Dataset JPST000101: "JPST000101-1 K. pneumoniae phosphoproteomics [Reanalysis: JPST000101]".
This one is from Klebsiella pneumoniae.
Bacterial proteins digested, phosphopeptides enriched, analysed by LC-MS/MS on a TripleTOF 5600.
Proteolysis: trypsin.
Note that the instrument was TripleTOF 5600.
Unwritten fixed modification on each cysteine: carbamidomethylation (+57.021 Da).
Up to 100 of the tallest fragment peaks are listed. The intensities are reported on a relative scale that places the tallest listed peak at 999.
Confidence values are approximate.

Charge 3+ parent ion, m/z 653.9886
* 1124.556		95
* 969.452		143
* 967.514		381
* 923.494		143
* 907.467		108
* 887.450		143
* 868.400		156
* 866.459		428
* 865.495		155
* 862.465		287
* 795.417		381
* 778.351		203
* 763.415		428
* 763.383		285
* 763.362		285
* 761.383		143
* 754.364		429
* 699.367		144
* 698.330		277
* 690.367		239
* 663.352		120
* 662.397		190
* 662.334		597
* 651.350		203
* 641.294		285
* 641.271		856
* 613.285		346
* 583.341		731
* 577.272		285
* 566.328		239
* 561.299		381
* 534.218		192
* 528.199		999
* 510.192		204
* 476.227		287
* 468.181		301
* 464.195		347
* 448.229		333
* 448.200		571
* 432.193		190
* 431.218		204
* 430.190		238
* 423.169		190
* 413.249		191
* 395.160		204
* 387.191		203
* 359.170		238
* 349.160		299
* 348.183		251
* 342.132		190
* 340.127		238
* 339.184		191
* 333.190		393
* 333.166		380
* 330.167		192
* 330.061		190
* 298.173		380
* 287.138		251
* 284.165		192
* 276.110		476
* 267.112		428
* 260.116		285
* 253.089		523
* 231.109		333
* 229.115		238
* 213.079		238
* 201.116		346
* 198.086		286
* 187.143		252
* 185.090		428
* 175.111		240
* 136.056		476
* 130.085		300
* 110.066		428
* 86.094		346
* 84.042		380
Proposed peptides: {"M(ox)QHDILNTEVTTIDGEK": "99%"}
Chemical formula: C81H134N22O32S
Precursor mass error: +9.4 ppm
Intensity explained: 27%
Bonds covered: 9 of 16
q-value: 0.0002
Measured neutral mass: 1958.944 Da
Residues the ladder does not order: M1-I5, D14-K17
Fragment matches: 448.200 -> y4 | 561.299 -> y5 +I | 662.334 -> y6 +T | 763.383 -> y7 +T | 862.465 -> y8 +V | 641.271 -> b5 | 754.364 -> b6 +L | 868.400 -> b7 +N | 969.452 -> b8 +T | 130.085 -> y1-NH3 | 430.190 -> y4-H2O | 349.160 -> b3-CH4SO | 577.272 -> b5-CH4SO | 476.227 -> b8-H2O^2 | 641.294 -> b11-NH3^2 | 330.167 -> internal TEV | 387.191 -> internal TIDG | 431.218 -> internal TEVT | 86.094 -> Imm-L/I